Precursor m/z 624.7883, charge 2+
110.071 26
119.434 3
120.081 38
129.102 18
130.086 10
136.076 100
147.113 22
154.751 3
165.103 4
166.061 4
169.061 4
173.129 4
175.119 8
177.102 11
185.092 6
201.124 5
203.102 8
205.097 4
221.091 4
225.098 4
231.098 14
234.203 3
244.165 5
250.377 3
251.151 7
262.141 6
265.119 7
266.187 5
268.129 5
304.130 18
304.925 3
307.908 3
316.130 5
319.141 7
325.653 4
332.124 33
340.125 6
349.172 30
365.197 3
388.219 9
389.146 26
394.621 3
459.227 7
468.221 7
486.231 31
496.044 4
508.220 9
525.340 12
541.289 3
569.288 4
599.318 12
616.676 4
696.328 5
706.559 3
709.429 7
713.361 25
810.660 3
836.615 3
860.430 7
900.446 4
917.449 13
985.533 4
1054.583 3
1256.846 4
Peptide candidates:
1. [-17.0265]-QGYGFNLHSDK (0.99)
PTMs: cyclisation to pyroglutamate on the N-terminus | Theoretical neutral mass: 1247.5571 Da | From protein: Na(+)/H(+) exchange regulatory cofactor NHE-RF2 (NHERF2, Q15599) | Protein positions: 159-169 | Neutral mass: 1247.562 Da | Order not shown by the fragments: Q1-G2
Ion assignments:
- 110.071: immonium H
- 120.081: immonium F
- 129.102: y1-H2O
- 130.086: y1-NH3
- 136.076: immonium Y
- 147.113: y1
- 169.061: b2
- 177.102: int. GF-CO
- 205.097: int. GF
- 221.091: int. GY
- 225.098: int. HS
- 251.151: int. LH
- 262.141: y2
- 304.130: a3
- 319.141: int. GFN
- 332.124: b3
- 340.125: int. HSD
- 349.172: y3
- 389.146: b4
- 459.227: y8^2
- 468.221: y4-H2O
- 486.231: y4
- 599.318: y5
- 696.328: y6-NH3
- 713.361: y6
- 860.430: y7
- 917.449: y8

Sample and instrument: The material is from Homo sapiens. Experimental condition: clinical group: histologically normal; time: adult; material: kidney; extract: basic reversed-phase peptide fractionation; method: basic reversed-phase fractionation, LTQ Orbitrap Velos; fraction: 05. Ion dissociation was performed by HCD.